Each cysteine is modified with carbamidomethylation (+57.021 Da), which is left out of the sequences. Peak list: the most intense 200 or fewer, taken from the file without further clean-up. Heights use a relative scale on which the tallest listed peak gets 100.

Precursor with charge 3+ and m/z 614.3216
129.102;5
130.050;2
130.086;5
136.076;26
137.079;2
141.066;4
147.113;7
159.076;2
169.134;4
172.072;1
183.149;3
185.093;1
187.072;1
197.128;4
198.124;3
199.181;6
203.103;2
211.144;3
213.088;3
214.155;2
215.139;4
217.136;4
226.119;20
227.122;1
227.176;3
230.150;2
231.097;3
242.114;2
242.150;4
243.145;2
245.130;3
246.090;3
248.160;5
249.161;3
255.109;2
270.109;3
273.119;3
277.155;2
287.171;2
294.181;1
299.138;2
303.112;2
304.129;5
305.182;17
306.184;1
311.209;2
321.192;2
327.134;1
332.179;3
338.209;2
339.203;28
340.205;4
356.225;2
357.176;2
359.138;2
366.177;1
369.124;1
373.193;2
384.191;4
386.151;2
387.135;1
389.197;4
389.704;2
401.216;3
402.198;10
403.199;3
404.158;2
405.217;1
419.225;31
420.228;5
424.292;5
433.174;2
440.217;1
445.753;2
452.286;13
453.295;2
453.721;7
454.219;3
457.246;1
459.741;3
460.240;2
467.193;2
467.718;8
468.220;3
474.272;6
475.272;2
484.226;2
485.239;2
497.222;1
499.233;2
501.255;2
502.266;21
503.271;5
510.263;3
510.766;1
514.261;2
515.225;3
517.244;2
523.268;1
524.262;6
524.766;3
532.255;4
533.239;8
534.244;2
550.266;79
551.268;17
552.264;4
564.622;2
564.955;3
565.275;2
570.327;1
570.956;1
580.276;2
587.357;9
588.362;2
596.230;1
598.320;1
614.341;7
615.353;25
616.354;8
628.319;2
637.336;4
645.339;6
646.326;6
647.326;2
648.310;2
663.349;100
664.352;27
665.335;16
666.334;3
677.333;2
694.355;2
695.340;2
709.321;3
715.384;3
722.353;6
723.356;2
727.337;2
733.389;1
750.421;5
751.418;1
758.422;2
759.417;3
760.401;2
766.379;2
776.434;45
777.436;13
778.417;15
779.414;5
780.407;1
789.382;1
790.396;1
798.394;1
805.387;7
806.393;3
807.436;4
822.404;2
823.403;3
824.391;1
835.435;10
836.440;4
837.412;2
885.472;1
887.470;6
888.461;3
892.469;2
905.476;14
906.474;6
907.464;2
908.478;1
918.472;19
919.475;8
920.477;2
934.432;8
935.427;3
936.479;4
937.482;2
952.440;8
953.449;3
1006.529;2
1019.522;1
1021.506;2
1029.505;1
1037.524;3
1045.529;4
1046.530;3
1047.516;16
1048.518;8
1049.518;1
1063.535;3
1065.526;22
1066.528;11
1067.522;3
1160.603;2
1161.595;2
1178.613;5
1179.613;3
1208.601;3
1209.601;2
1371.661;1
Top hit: IPQLYYGTEILMNGTK (99%)
Error: -0.6 ppm; Bond coverage: 13 of 15; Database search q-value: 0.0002; Protein match: Putative glycosyl hydrolase, family 13 (PBR_0338, D8DXY9); Location: 488-503; Organism: Segatella baroniae; Precursor neutral mass: 1839.943 Da
Fragment matches:
147.113 → y1 +K
248.160 → y2 +T
305.182 → y3 +G
419.225 → y4 +N
550.266 → y5 +M
663.349 → y6 +L
332.179 → y6^2+
776.434 → y7 +I
905.476 → y8 +E
1006.529 → y9 +T
695.340 → y12^2+ +YYG
211.144 → b2 +IP
339.203 → b3 +Q
452.286 → b4 +L
778.417 → b6 +YY
835.435 → b7 +G
936.479 → b8 +T
1065.526 → b9 +E
1178.613 → b10 +I
129.102 → y1-18
130.086 → y1-17
230.150 → y2-18
287.171 → y3-18
401.216 → y4-18
402.198 → y4-17
532.255 → y5-18
533.239 → y5-17
645.339 → y6-18
646.326 → y6-17
758.422 → y7-18
887.470 → y8-18
1045.529 → y10-18
523.268 → y10-18^2+
1208.601 → y11-18
1371.661 → y12-18
321.192 → b3-18
598.320 → b5-17
760.401 → b6-18
918.472 → b8-18
1047.516 → b9-18
1160.603 → b10-18
183.149 → a2
311.209 → a3
424.292 → a4
750.421 → a6
807.436 → a7
1037.524 → a9
141.066 → int. GT-18
159.076 → int. GT
172.072 → int. NG
198.124 → int. PQ-28
199.181 → int. IL-28
203.103 → int. TE-28
213.088 → int. TE-18
214.155 → int. QL-28
217.136 → int. LM-28
226.119 → int. PQ
227.176 → int. IL
231.097 → int. TE
242.150 → int. QL
245.130 → int. LM
246.090 → int. MN
249.161 → int. LY-28
255.109 → int. NGT-18
273.119 → int. NGT
277.155 → int. LY
299.138 → int. YY-28
303.112 → int. MNG
327.134 → int. YY
404.158 → int. MNGT
405.217 → int. QLY
440.217 → int. LYY
502.266 → int. PQLY
722.353 → int. PQLYYG
136.076 → imm. Y
137.079 → imm. Y iso1
227.122 → int. PQ iso1
306.184 → y3 iso1
340.205 → b3 iso1
403.199 → y4-17 iso1
420.228 → y4 iso1
503.271 → int. PQLY iso1
534.244 → y5-17 iso1
551.268 → y5 iso1
647.326 → y6-17 iso1
664.352 → y6 iso1
723.356 → int. PQLYYG iso1
751.418 → a6 iso1
777.436 → y7 iso1
779.414 → b6 iso1
836.440 → b7 iso1
906.474 → y8 iso1
919.475 → b8-18 iso1
920.477 → b8-18 iso2
937.482 → b8 iso1
1046.530 → y10-18 iso1
1048.518 → b9-18 iso1
1049.518 → b9-18 iso2
1066.528 → b9 iso1
1179.613 → b10 iso1
1209.601 → y11-18 iso1

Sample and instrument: Organism: Segatella baroniae B14. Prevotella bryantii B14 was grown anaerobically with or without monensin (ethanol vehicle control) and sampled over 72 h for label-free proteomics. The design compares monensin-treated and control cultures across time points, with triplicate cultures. Sample details: strain: B14; material: cells; medium: M2-B. Proteins were proteolysed with trypsin. These are HCD spectra acquired on Q Exactive HF.